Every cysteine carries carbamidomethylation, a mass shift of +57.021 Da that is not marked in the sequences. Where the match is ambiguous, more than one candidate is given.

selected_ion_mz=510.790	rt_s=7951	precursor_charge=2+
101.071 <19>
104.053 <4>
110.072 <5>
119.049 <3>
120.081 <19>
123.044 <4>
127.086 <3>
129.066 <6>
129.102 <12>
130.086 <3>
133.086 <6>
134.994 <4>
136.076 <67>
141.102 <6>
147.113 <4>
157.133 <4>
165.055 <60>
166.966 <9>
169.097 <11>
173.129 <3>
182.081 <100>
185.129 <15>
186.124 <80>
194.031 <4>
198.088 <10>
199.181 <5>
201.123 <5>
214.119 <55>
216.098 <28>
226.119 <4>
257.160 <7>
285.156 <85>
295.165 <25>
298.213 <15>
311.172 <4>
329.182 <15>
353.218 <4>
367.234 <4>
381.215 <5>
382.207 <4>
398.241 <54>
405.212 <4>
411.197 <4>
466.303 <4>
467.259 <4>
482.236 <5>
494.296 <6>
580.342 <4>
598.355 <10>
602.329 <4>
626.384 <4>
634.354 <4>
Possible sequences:
#1 NVALLSQLY - firm, 99%
Backbone bonds with an ion: 6 of 8; From protein: ELAV-like protein 1 (ELAVL1, Q15717); Protein's organism: Homo sapiens; Measured neutral mass: 1019.565 Da; Cleavage: one end was not made by the enzyme; Residues whose order the peaks leave open: N1-V2, L5-S6
Fragment annotation: Imm-Q 101.071, Imm-Y 136.076, internal-AL-CO 157.133, internal-LS-CO 173.129, y1 182.081, internal-AL 185.129, a2 186.124, internal-SQ-H2O 198.088, internal-LS 201.123, b2 214.119, internal-SQ 216.098, a3 257.160, b3 285.156, y2 295.165, internal-ALL 298.213, internal-LSQ-H2O 311.172, internal-LSQ 329.182, b4-NH3 381.215, b4 398.241, y3-H2O 405.212, b5-NH3 494.296, b6-H2O 580.342, b6 598.355

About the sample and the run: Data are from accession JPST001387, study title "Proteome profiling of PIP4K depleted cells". Organism(s): Homo sapiens. Sample details: strain: U2OS; material: cells. Proteins were cut into peptides with trypsin. The peptides were measured on Q Exactive.